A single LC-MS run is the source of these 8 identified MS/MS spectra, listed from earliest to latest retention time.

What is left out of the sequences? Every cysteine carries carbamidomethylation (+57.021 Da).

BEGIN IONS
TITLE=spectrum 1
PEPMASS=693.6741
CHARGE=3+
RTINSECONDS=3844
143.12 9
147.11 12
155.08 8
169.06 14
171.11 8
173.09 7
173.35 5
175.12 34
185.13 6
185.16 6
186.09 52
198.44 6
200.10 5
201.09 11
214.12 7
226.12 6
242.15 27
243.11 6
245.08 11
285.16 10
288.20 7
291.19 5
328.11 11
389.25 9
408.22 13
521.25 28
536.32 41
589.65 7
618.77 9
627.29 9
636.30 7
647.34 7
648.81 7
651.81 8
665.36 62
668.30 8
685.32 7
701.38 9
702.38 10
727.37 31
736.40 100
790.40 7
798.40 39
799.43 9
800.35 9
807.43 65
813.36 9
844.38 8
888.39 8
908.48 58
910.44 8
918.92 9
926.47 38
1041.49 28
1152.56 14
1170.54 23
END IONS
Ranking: {"LQDRVDAQDETAAEFTLR at M+1": 0.90}
Monoisotopic mass: 2077.0076 Da
Protein's organism: Homo sapiens
Fragment annotation: int. TA-H2O (155.08), int. TA (173.09), y1 (175.12), int. AQ (200.10), int. AE (201.09), b2 (242.15), int. DE (245.08), y2 (288.20), y3 (389.25), b9²⁺ (521.25), y4 (536.32), b11-H2O²⁺ (627.29), b11²⁺ (636.30), y5 (665.36), b6 (727.37), y6 (736.40), y7-NH3 (790.40), b7 (798.40), y7 (807.43), y8 (908.48), b8 (926.47), b9 (1041.49), b10 (1170.54)

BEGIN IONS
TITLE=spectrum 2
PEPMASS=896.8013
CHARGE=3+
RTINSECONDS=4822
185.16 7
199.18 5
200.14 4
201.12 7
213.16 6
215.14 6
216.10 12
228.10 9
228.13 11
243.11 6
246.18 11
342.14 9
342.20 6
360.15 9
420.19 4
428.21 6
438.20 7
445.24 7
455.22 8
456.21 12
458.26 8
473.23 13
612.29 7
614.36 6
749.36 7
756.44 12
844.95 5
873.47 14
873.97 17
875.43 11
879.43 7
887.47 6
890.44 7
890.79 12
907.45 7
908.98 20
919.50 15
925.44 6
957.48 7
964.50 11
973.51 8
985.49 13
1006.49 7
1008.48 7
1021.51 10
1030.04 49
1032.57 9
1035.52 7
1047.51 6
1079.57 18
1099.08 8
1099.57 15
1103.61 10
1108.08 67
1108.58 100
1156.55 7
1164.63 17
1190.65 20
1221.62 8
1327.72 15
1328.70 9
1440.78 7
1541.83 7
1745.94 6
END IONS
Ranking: {"GSTNLGVNQAGFTLHSAIYAARPDVK at M+1": 0.90}
Monoisotopic mass: 2686.3827 Da
Protein's organism: Homo sapiens
Fragment annotation: int. NL-CO (200.14), int. TL (215.14), int. TN (216.10), b3-H2O (228.10), int. NL (228.13), int. NQ (243.11), y2 (246.18), b4-H2O (342.14), b4 (360.15), a5 (445.24), b5-H2O (455.22), b5-NH3 (456.21), y4 (458.26), b5 (473.23), b7-NH3 (612.29), y5 (614.36), y7 (756.44), y15²⁺ (844.95), y16²⁺ (873.47), y16²⁺+i (873.97), p-NH3³⁺ (890.79), y17²⁺ (908.98), y8 (919.50), b10-NH3 (925.44), b19-H2O²⁺ (957.48), y18-NH3²⁺ (964.50), y19-NH3²⁺ (1021.51), y19²⁺ (1030.04), y9 (1032.57), y20²⁺ (1079.57), y21-H2O²⁺ (1099.08), y21-NH3²⁺ (1099.57), y10 (1103.61), y21²⁺ (1108.08), y21²⁺+i (1108.58), y22²⁺ (1164.63), y11 (1190.65), b24²⁺ (1221.62), y12 (1327.72), y13 (1440.78), y14 (1541.83), y16 (1745.94)

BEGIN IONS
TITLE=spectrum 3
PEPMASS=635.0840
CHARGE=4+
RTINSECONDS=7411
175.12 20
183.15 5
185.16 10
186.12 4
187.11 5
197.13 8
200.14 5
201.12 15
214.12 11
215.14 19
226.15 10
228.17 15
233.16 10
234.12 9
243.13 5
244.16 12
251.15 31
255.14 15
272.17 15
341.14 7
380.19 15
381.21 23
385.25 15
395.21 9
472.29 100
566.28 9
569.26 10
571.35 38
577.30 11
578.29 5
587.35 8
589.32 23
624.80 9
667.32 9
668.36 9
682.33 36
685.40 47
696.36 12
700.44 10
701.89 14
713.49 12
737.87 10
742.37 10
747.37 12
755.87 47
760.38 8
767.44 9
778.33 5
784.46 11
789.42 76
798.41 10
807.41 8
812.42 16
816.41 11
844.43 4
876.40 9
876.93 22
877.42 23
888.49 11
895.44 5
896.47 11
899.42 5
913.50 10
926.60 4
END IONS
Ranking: {"LHEWTKPENLDFIEVNVSLPR at M+1": 0.90}
Monoisotopic mass: 2535.3122 Da
Protein's organism: Homo sapiens
Fragment annotation: y1 (175.12), int. VN-CO (186.12), int. VS (187.11), int. SL (201.12), int. VN (214.12), int. IE-CO (215.14), int. KP (226.15), int. IE (243.13), b2 (251.15), y2-NH3 (255.14), y2 (272.17), int. PEN (341.14), b3 (380.19), y3 (385.25), y4 (472.29), b4 (566.28), int. PENLD (569.26), y5 (571.35), b5 (667.32), y6-NH3 (668.36), b11²⁺ (682.33), y6 (685.40), b12²⁺ (755.87), y7-NH3 (767.44), y7 (784.46), b13²⁺ (812.42), b14²⁺ (876.93), y8-NH3 (896.47), y8 (913.50)

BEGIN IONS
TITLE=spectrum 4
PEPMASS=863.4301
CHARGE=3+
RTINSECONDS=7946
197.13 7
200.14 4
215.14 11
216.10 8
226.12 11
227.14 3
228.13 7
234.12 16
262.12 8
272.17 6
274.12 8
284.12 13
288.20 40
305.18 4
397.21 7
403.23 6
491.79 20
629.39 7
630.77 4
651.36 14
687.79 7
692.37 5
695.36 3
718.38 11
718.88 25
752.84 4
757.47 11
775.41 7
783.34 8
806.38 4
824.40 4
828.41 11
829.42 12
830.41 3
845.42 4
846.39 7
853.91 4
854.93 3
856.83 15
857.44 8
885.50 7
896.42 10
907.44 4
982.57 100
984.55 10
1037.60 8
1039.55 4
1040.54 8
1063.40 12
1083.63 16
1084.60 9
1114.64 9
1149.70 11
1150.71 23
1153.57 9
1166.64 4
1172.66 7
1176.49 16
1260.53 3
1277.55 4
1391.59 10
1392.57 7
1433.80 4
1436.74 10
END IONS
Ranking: {"NFYNEHEEITNLTPQQLIDLR at M+1": 0.90}
Monoisotopic mass: 2586.2714 Da
Protein's organism: Homo sapiens
Fragment annotation: int. IT-H2O (197.13), int. NL-CO (200.14), int. IT (215.14), int. TN (216.10), int. PQ (226.12), int. NL (228.13), a2 (234.12), b2 (262.12), y2 (288.20), y3 (403.23), y8²⁺ (491.79), y5 (629.39), b10-NH3²⁺ (630.77), b11-NH3²⁺ (687.79), b12²⁺ (752.84), y6 (757.47), y7 (885.50), y8 (982.57), b8 (1063.40), y9 (1083.63), b9 (1176.49), b10-NH3 (1260.53), b10 (1277.55), b11 (1391.59)

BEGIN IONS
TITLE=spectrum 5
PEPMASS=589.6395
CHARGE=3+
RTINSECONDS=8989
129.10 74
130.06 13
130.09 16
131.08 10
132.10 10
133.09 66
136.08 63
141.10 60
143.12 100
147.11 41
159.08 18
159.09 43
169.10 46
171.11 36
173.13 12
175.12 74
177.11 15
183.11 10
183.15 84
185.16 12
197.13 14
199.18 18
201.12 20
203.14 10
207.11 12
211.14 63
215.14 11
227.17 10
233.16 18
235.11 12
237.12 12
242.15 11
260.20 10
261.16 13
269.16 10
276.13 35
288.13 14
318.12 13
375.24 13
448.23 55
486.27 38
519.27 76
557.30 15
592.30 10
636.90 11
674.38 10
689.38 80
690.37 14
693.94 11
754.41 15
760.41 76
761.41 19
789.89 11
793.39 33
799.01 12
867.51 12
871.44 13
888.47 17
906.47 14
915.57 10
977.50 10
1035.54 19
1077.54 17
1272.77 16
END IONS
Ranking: {"ASFSQPLFQAVAAICR at M+1": 0.90}
Monoisotopic mass: 1764.8981 Da
Protein's organism: Homo sapiens
Fragment annotation: a2 (131.08), b2 (159.08), y1 (175.12), int. AVA (242.15), b3-H2O (288.13), y2-NH3 (318.12), y3 (448.23), int. QPLF (486.27), y4 (519.27), int. PLFQA (557.30), y6 (689.38), y7 (760.41), y8-NH3 (871.44), y8 (888.47), y9 (1035.54), b10 (1077.54)

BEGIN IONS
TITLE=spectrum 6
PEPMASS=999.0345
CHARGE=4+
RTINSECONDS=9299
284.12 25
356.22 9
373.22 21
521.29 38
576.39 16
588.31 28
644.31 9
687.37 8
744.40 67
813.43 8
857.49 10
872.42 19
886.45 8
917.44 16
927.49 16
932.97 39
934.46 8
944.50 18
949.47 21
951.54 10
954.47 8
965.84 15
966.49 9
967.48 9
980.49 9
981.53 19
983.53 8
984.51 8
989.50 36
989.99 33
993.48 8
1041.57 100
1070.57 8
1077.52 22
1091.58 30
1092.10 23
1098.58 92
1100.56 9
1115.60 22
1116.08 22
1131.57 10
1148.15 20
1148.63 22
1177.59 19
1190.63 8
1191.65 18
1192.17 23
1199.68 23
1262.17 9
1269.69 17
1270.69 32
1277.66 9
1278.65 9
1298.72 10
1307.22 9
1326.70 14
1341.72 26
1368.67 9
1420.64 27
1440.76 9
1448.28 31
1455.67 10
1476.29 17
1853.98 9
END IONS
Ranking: {"LIEVDKDWVPDAAGTSLYVRPVLIGNEPSLGVSQPTR at M+1": 0.90}
Monoisotopic mass: 3991.1055 Da
Protein's organism: Homo sapiens
Fragment annotation: int. PDA (284.12), b3 (356.22), y3 (373.22), y10²⁺ (521.29), y5 (588.31), y6 (687.37), y7 (744.40), b7 (813.43), y8 (857.49), y9-NH3 (927.49), y9 (944.50), y18-H2O²⁺ (951.54), b27³⁺ (984.51), y10 (1041.57), y20²⁺ (1091.58), b9 (1098.58), y21²⁺ (1148.15), y22²⁺ (1191.65), y24-NH3²⁺ (1262.17), b23²⁺ (1269.69), y24²⁺ (1270.69), y26²⁺ (1341.72), b27²⁺ (1476.29)

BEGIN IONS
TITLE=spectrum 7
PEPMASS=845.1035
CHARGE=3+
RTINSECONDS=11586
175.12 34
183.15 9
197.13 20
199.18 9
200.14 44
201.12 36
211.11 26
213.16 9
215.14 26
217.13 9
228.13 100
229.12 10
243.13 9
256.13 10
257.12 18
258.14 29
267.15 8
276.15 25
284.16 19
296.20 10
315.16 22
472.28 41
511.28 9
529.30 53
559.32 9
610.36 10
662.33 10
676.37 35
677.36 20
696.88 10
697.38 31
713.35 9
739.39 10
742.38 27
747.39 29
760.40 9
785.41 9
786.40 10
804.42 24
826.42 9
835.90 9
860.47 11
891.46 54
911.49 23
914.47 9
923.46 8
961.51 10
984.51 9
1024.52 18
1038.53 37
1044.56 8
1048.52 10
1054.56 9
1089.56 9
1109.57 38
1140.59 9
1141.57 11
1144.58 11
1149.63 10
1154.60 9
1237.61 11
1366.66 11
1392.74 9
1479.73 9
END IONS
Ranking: {"NLSPVVSNELLEQAFSQFGPVEK at M+1": 0.85}
Monoisotopic mass: 2531.2908 Da
Protein's organism: Homo sapiens
Fragment annotation: int. PV (197.13), a2 (200.14), int. LS (201.12), b2-NH3 (211.11), int. EL-CO (215.14), b2 (228.13), int. VE (229.12), int. EL (243.13), y2-H2O (258.14), y2 (276.15), int. SPV (284.16), int. PVV (296.20), b3 (315.16), y4 (472.28), b5 (511.28), y5 (529.30), b6 (610.36), y6 (676.37), b7 (697.38), y7 (804.42), y8 (891.46), b9-NH3 (923.46), y9 (1038.53), y10 (1109.57), y21-NH3²⁺ (1144.58), b11-NH3 (1149.63), y11 (1237.61), y12 (1366.66), y13 (1479.73)

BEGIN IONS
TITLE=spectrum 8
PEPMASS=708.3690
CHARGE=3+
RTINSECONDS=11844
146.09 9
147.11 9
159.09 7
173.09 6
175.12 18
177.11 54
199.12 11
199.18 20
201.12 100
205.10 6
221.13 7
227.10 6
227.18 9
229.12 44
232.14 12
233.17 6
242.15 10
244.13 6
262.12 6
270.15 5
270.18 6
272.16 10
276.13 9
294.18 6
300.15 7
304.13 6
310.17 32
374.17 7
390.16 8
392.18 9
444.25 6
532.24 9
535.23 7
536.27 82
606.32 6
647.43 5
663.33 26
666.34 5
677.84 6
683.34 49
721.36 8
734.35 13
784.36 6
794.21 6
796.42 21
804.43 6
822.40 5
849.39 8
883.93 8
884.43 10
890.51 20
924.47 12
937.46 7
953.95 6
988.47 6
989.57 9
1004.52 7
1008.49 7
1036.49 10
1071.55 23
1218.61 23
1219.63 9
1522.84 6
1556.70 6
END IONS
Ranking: {"DLYSALIQFFQIFPEYK at M+1": 0.90}
Monoisotopic mass: 2121.0823 Da
Protein's organism: Homo sapiens
Fragment annotation: y1 (147.11), int. LI-CO (199.18), a2 (201.12), int. PE (227.10), int. LI (227.18), b2 (229.12), int. IQ (242.15), int. SAL (272.16), int. QF (276.13), y2 (310.17), b3-H2O (374.17), int. PEY (390.16), b3 (392.18), b5-H2O (532.24), y4 (536.27), b6 (663.33), y5 (683.34), y6 (796.42), y7 (924.47), y8 (1071.55), y9 (1218.61)

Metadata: Sample: Homo sapiens. Conditions of this sample: material: colon mucosal biopsy (sigmoid colon); clinical group: healthy; treatment: formalin-fixed paraffin-embedded; time: 30 min at room temperature before stabilization; method: label-free nanoLC-MS/MS, Q Exactive Plus, positive HCD. Digestion: trypsin. Ions fragmented via HCD.